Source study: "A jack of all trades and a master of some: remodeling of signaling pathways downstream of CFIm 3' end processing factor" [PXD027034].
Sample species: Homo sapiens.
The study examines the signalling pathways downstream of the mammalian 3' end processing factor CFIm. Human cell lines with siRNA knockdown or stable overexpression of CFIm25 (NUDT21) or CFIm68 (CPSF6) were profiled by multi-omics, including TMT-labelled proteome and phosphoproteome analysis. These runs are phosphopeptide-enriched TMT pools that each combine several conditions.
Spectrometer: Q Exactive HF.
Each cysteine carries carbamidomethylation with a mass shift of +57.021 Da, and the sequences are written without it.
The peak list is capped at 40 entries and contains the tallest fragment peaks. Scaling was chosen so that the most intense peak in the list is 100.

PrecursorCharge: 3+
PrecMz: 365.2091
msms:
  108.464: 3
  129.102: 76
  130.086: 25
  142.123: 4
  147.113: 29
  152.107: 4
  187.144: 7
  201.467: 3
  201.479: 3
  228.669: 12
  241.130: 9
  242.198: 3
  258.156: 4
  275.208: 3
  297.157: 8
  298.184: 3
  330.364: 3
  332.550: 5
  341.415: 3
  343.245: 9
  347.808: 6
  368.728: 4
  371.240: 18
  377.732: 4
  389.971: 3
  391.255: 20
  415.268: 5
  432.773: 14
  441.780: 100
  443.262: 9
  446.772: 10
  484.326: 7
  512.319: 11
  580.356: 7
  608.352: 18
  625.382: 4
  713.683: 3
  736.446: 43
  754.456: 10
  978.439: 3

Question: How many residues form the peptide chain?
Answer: It contains 9 residues.

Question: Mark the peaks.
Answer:
147.113 → y1
275.208 → y2
371.240 → b3
484.326 → b4
129.102 → y1-H2O
130.086 → y1-NH3
415.268 → y4-H3PO4
512.319 → y5-H3PO4
625.382 → y6-H3PO4
391.255 → y7-H3PO4(2+)
441.780 → y8-H3PO4(2+)
187.144 → a2
343.245 → a3
332.550 → prec-H3PO4(3+)
258.156 → int TR

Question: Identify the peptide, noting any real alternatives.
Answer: LTRIPS[Phospho]AKK (99%)